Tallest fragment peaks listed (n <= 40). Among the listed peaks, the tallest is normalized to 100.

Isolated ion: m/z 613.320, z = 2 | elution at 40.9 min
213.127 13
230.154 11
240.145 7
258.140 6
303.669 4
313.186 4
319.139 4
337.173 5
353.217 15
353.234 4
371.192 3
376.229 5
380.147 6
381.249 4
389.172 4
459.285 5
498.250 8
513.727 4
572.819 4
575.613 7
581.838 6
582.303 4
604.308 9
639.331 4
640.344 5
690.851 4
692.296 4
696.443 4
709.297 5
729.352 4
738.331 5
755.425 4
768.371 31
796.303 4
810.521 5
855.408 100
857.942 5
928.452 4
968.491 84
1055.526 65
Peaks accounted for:
y5+: 639.331
y6+: 768.371
y7+: 855.408
y8+: 968.491
y9+: 1055.526
b2+: 258.140
b3-H2O+: 353.217
a2+: 230.154
parent-H2O++: 604.308
Ranking: {"(+57.02)-LSISETYDLK": "80%", "anything else": "20%"}

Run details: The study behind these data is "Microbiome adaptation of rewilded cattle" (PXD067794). Species of origin: Bos taurus. Conditions of this sample: material: feces; setting: rewilded free-ranging herd, forest and coastal foraging; extract: microbial cell protein, in-gel tryptic digest. The enzyme used for digestion was trypsin. Data were collected on timsTOF Pro.